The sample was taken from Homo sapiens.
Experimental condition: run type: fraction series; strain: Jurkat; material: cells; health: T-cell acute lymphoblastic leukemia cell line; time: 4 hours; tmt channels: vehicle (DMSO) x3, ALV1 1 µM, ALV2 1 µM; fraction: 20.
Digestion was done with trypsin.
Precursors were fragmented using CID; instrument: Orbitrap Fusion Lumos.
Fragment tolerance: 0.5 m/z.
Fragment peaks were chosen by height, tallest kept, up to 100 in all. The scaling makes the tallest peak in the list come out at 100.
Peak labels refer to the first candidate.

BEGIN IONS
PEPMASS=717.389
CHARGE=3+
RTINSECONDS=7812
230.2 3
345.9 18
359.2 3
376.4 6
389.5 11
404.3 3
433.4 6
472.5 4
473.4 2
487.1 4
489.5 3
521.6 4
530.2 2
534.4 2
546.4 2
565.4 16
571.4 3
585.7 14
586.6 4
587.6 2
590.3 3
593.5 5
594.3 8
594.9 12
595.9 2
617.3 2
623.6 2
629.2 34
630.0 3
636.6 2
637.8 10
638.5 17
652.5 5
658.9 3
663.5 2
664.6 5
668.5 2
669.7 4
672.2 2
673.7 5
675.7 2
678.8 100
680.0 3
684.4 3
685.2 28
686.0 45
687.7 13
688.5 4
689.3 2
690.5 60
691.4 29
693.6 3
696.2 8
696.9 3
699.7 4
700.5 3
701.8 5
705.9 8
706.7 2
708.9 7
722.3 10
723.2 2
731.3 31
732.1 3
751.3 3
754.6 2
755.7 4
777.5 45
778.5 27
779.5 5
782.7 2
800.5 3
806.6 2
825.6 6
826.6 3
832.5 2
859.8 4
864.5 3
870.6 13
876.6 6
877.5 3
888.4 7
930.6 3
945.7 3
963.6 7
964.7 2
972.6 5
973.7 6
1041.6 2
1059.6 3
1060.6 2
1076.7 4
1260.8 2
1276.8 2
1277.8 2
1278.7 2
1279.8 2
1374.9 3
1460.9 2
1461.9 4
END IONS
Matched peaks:
376.4	y1 +K(tmt)
433.4	y2 +G
690.5	y4 +PC(cam)
345.9	y4^2
777.5	y5 +S
389.5	y5^2
876.6	y6 +V
963.6	y7 +S
546.4	y8^2 +Q
825.6	b5
972.6	b6 +F
1059.6	b7 +S
637.8	b9^2 +QS
687.7	b10^2 +V
1460.9	b11 +S
731.3	b11^2
629.2	b9-18^2
678.8	b10-18^2 or b10-17^2
722.3	b11-18^2 or b11-17^2
691.4	y4+i
778.5	y5+i
826.6	b5+i
877.5	y6+i
964.7	y7+i
1060.6	b7+i
Proposed peptides:
  (tmt)-LHMTIFSQSVSPC(cam)GK(tmt) [firm, 99%]
Formula: C89[13C]8H158N22[15N]2O26S2 | Calculated monoisotopic mass: 2149.1430 Da | Explained intensity: 54% | Bond coverage: 9 of 14 | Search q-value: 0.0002 | From protein: THO complex subunit 6 (THOC6, Q86W42) | Organism: Homo sapiens